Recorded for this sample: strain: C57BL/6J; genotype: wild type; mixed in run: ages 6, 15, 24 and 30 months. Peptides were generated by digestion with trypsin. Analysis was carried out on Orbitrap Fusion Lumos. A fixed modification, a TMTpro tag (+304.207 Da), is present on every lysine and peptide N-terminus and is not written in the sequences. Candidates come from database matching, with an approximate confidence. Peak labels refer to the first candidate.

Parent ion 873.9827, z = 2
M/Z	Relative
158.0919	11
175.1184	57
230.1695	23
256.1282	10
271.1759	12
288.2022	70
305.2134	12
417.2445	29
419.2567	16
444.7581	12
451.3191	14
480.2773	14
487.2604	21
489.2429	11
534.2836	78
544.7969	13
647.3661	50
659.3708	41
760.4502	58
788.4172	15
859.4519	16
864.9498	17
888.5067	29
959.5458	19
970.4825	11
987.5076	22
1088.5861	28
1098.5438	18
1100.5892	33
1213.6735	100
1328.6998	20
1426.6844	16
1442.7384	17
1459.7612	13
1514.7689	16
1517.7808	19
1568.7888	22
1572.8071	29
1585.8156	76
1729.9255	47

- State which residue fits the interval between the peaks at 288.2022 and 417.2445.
  Measured gap 129.0423 versus residue mass 129.0426: a match to glutamate (E).

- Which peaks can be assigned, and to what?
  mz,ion
158.0919,y1-17
175.1184,y1
271.1759,y2-17
288.2022,y2
305.2134,cleaved tag
417.2445,y3
419.2567,b1
534.2836,b2
647.3661,b3
659.3708,y5
760.4502,b4
788.4172,y6
859.4519,y7
888.5067,b5
959.5458,b6
970.4825,y8-17
987.5076,y8
1088.5861,b7
1100.5892,y9
1213.6735,y10
1328.6998,y11
1442.7384,b10-17
1459.7612,b10

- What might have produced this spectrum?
  #1 NN(deam)LLQAELEELR - firm

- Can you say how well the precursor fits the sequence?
  The deviation from the calculated m/z of 873.9815 is +1.4 ppm.

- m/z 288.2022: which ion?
  m/z 288.2022 corresponds to y2, i.e. the last 2 residues (LR), charge 1+.

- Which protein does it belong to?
  Myosin-6 (Myh6, Q02566), residues 1680 to 1691; it is shared, with other genes numbering 1.

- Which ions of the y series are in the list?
  y1, y2, y3, y5, y6, y7, y8, y9, y10 and y11.